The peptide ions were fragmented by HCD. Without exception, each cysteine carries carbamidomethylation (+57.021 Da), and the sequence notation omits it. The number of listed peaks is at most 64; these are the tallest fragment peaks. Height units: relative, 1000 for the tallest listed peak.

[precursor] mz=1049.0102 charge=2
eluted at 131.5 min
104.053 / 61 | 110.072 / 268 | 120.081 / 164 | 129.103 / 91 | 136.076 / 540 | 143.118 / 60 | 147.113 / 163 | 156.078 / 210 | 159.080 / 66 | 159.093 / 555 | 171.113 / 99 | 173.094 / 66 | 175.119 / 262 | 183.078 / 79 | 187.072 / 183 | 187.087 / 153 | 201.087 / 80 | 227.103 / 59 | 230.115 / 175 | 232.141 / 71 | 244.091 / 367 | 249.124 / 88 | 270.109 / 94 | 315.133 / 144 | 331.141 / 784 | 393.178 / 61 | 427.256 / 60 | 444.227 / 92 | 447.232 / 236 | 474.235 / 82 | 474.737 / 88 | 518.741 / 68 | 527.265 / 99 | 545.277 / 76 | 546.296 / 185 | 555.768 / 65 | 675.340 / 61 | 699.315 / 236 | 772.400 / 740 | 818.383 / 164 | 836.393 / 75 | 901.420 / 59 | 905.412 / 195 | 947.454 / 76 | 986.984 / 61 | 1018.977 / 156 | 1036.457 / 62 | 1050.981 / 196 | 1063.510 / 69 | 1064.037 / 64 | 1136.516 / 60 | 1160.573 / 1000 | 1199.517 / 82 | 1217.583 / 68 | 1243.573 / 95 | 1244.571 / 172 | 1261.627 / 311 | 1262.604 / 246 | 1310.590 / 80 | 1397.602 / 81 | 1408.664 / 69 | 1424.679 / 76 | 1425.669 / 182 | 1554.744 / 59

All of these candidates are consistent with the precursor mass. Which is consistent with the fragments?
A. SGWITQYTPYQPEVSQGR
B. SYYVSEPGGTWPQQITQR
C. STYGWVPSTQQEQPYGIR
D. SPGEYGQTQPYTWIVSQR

Which one? A, SGWITQYTPYQPEVSQGR. The b and y ion matches total 14 for A, 1 for B, 1 for C and 1 for D.

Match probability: 99%
Peak identities:
  136.076 Imm-Y
  159.093 Imm-W
  175.119 y1+
  227.103 internal-PE
  230.115 internal-TQ
  232.141 y2+
  331.141 b3+
  393.178 internal-TQY
  444.227 b4+
  447.232 y4+
  527.265 b5-H2O+
  545.277 b5+
  546.296 y5+
  675.340 y6+
  772.400 y7+
  818.383 b7-H2O+
  836.393 b7+
  1063.510 y9+
  1160.573 y10+
  1244.571 y11-NH3+
  1261.627 y11+
  1424.679 y12+